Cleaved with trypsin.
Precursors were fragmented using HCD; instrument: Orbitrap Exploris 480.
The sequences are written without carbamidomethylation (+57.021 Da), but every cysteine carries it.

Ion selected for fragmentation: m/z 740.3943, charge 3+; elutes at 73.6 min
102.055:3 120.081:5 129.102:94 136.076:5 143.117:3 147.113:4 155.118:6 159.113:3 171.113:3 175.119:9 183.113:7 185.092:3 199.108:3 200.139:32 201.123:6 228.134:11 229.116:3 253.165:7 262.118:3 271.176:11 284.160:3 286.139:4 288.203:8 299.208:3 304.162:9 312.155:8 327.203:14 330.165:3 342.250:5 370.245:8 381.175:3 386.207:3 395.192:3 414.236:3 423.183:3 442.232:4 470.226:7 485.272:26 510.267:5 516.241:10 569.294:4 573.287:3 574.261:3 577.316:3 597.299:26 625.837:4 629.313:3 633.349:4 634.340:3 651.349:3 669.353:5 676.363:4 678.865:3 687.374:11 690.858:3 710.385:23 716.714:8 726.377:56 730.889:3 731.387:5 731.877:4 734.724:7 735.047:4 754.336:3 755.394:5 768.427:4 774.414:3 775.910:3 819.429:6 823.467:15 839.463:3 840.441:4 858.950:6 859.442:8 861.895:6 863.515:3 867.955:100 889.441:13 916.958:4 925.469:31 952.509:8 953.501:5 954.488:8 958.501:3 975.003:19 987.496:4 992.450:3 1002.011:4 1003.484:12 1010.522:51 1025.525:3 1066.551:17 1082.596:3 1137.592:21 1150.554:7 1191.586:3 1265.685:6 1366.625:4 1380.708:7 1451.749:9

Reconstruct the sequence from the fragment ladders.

Precursor m/z = 740.3943, charge = 3+, neutral mass = 2218.161 Da.

y series read C-terminus first; origin at water plus a proton (19.018):
y1 175.119: +156.101 = R
y(n) 510.267: +335.148 = unidentified residues
y(n) 597.299: +87.032 = S
y(n) 710.385: +113.086 = L/I
y(n) 823.467: +113.082 = L/I
y(n) 952.509: +129.042 = E
y(n) 1066.551: +114.042 = N
y(n) 1137.592: +71.041 = A
y(n) 1265.685: +128.093 = K
y(n) 1380.708: +115.023 = D
y(n) 1451.749: +71.041 = A
How far from the last y ion to MH+? 767.42 = unidentified residues

We read the b series from the N-terminus, starting from a proton (1.007):
b2 200.139: +199.132 = maybe A + K; order not shown
b3 271.176: +71.037 = A
b4 370.245: +99.069 = V
b5 485.272: +115.027 = D
b7 669.353: +184.081 = maybe P + S; order not shown
b8 768.427: +99.074 = V
b9 839.463: +71.036 = A
b10 954.488: +115.025 = D

That gives <gap 199.132>AVD<gap 184.081>VADKANELLS<gap 335.148>R; these steps do not settle the rest. Leu and Ile weigh the same, so both are written L.

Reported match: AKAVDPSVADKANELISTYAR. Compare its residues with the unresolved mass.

Gap 199.132 -> AK (199.132)
Gap 184.081 -> PS (184.085)
Gap 335.148 -> TYA (335.148)
The peptide's calculated mass is 2218.159 Da.

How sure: 0.99
Ion assignments: 175.119 is y1, 510.267 is y4, 597.299 is y5, 710.385 is y6, 823.467 is y7, 952.509 is y8, 1066.551 is y9, 1137.592 is y10, 569.294 is y10^2, 1265.685 is y11, 633.349 is y11^2, 1380.708 is y12, 690.858 is y12^2, 1451.749 is y13, 726.377 is y13^2, 775.910 is y14^2, 819.429 is y15^2, 867.955 is y16^2, 925.469 is y17^2, 975.003 is y18^2, 1010.522 is y19^2, 716.714 is y20^3, 200.139 is b2, 271.176 is b3, 370.245 is b4, 485.272 is b5, 669.353 is b7, 768.427 is b8, 839.463 is b9, 954.488 is b10, 577.316 is b12^2, 634.340 is b13^2, 755.394 is b15^2, 858.950 is y16-H2O^2, 859.442 is y16-NH3^2, 916.958 is y17-NH3^2, 1002.011 is y19-NH3^2, 183.113 is b2-NH3, 253.165 is b3-H2O, 651.349 is b7-H2O, 342.250 is a4, 734.724 is precursor-NH3^3, 143.117 is internal-AV-CO, 171.113 is internal-AV, 185.092 is internal-PS, 284.160 is internal-PSV, 286.139 is internal-AVD, 299.208 is internal-KAV, 312.155 is internal-VDP, 414.236 is internal-KAVD, 470.226 is internal-PSVAD, 102.055 is Imm-E, 136.076 is Imm-Y
Further peaks fit a co-eluting peptide: ISEFNYPLPDER, charge 2, m/z 740.35; its peaks: 201.123 is b2, 304.162 is y2, 330.165 is b3, 516.241 is y4, 754.336 is b6, 889.441 is y7, 1003.484 is y8, 1150.554 is y9, 1366.625 is y11